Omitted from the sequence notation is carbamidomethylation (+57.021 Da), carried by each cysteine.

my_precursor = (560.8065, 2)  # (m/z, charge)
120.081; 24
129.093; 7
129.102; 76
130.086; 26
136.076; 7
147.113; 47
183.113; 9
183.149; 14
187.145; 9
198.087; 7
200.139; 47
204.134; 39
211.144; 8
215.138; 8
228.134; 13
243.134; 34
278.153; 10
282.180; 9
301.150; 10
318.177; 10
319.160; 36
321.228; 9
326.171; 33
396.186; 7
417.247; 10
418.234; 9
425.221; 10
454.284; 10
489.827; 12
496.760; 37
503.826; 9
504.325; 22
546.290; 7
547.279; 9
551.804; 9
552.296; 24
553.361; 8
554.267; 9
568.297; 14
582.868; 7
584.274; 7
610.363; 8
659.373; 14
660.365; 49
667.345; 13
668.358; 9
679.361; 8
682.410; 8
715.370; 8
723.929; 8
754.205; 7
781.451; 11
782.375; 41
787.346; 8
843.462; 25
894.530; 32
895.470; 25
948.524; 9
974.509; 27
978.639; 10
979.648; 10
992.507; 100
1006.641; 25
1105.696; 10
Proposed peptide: KPLDIEFMK (0.99)
Elemental formula: C52H85N11O14S; Precursor mass error: -1.2 ppm; Share of listed intensity explained: 49%; Bond coverage: 8 of 8; Species: Homo sapiens; Stretches of unproven order: none
Interpreted peaks:
- 992.507: y8
- 129.102: y1-H2O
- 147.113: y1
- 782.375: y6
- 496.760: y8 2+
- 326.171: internal PLD
- 974.509: b8
- 130.086: y1-NH3
- 843.462: b7
- 895.470: y7
- 120.081: imm. F
- 552.296: p-NH3 2+
- 568.297: internal PLDIE
- 667.345: y5
- 425.221: y3
- 278.153: y2
- 551.804: p-H2O 2+
- 321.228: b3-H2O
- 554.267: y4
- 679.361: b6-NH3
- 715.370: internal PLDIEF

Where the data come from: Source organism: Homo sapiens. Fragmentation was done with HCD.